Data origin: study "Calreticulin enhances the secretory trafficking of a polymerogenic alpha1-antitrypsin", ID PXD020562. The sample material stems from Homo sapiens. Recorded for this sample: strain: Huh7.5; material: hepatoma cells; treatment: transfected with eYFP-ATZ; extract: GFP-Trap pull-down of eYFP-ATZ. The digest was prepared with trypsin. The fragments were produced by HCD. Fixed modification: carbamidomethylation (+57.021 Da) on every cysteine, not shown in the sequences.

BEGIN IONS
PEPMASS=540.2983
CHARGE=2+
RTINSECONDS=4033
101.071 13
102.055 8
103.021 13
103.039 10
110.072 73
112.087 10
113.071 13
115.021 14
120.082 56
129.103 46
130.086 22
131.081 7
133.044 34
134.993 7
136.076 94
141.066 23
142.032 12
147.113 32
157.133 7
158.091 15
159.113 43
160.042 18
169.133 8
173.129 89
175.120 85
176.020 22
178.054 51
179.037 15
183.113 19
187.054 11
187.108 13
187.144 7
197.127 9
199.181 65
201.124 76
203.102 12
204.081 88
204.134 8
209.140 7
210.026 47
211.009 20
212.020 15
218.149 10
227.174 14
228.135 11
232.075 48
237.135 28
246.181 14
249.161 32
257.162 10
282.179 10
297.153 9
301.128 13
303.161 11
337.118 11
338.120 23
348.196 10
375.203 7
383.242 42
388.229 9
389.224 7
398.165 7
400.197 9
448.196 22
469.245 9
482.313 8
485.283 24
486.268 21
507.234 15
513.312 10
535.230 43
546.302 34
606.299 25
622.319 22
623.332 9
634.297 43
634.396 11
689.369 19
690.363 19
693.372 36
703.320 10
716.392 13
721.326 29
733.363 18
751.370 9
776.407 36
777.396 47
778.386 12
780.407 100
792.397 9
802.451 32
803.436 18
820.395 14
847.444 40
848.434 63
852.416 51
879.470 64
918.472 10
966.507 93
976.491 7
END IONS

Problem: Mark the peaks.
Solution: [(147.113, "y1 +K"), (246.181, "y2 +V"), (383.242, "y3 +H"), (546.302, "y4 +Y"), (693.372, "y5 +F"), (780.407, "y6 +S"), (879.470, "y7 +V"), (966.507, "y8 +S"), (201.124, "b2 +IS"), (129.103, "y1-H2O"), (130.086, "y1-NH3"), (183.113, "b2-H2O"), (282.179, "b3-H2O"), (173.129, "a2"), (400.197, "internal-YHV"), (448.196, "internal-FYH"), (535.230, "internal-SFYH"), (110.072, "H immonium"), (120.082, "F immonium"), (136.076, "Y immonium")]

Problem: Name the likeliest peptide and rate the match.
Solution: ISVSFYHVK
Conf.: 99%

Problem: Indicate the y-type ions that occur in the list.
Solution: y1, y2, y3, y4, y5, y6, y7 and y8.

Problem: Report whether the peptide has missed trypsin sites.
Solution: None present.